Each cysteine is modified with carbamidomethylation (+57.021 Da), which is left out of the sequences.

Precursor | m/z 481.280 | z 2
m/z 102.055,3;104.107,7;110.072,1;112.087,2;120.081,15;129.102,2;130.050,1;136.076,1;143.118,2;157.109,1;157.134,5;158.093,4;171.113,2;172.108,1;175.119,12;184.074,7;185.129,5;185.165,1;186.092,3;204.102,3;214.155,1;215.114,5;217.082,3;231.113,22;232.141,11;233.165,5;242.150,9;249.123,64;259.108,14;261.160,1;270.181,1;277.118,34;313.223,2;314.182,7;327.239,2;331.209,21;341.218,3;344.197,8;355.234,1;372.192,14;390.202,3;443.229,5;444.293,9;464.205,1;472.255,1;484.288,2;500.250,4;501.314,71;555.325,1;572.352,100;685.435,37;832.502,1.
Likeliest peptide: EFIAGIVGR
Confidence: firm, 99%
Matched intensity: 88%; Bond coverage: 8 of 8; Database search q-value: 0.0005; Neutral mass: 960.545 Da
Ions assigned: 175.119 [y1], 232.141 [y2], 331.209 [y3], 444.293 [y4], 501.314 [y5], 572.352 [y6], 685.435 [y7], 832.502 [y8], 277.118 [b2], 390.202 [b3], 157.109 [y1-H2O], 158.093 [y1-NH3], 215.114 [y2-NH3], 314.182 [y3-NH3], 484.288 [y5-NH3], 555.325 [y6-NH3], 259.108 [b2-H2O], 372.192 [b3-H2O], 443.229 [b4-H2O], 500.250 [b5-H2O], 102.055 [a1], 249.123 [a2], 143.118 [int. GI-CO], 157.134 [int. IA-CO], 171.113 [int. GI], 185.129 [int. IA], 233.165 [int. FI-CO], 242.150 [int. IAG], 261.160 [int. FI], 270.181 [int. GIV], 341.218 [int. AGIV], 355.234 [int. IAGI], 112.087 [immonium R-NH3], 120.081 [immonium F]

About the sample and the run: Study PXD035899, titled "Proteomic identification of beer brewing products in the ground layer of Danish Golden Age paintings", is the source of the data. Canvas samples extracted in GuHCl/TCEP/CAA/Tris at 80°C, LysC then trypsin digestion, C18 stage-tip cleanup; nanoLC C18 77 min gradient, DDA on Q Exactive HF (pilot top12, main top10) or Q Exactive HF-X. Digestion of the proteins employed trypsin. Recorded with HCD fragmentation (instrument: Q Exactive HF).